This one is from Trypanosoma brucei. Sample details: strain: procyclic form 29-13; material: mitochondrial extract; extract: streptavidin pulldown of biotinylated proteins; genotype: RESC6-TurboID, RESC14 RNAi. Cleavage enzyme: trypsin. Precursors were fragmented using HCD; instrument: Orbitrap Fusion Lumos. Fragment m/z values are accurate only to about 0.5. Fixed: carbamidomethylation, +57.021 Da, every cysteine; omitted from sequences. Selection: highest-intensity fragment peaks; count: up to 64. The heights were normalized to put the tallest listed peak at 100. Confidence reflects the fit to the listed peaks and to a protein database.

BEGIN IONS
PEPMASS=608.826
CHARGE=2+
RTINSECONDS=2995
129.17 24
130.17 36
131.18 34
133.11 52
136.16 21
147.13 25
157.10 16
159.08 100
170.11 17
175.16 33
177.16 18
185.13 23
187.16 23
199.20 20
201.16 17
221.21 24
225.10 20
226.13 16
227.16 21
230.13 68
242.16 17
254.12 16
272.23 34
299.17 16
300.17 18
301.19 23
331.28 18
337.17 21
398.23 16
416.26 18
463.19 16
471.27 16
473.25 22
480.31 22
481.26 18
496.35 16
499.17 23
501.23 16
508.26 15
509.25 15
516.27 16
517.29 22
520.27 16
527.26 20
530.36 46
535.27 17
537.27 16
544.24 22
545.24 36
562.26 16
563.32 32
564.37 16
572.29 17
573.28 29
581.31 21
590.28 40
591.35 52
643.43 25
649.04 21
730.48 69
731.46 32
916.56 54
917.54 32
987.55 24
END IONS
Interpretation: SAAAWSLGQIGR (99%)
Chemical formula: C53H85N17O16 | Theoretical neutral mass: 1215.6360 Da | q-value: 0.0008 | Protein's organism: Trypanosoma brucei | Stretches of unproven order: S1-A3, Q9-G11
Peaks accounted for: 175.16 (y1), 473.25 (y4), 530.36 (y5), 643.43 (y6), 730.48 (y7), 916.56 (y8), 987.55 (y9), 230.13 (b3), 301.19 (b4), 157.10 (y1-H2O), 731.46 (y7 13C), 917.54 (y8 13C)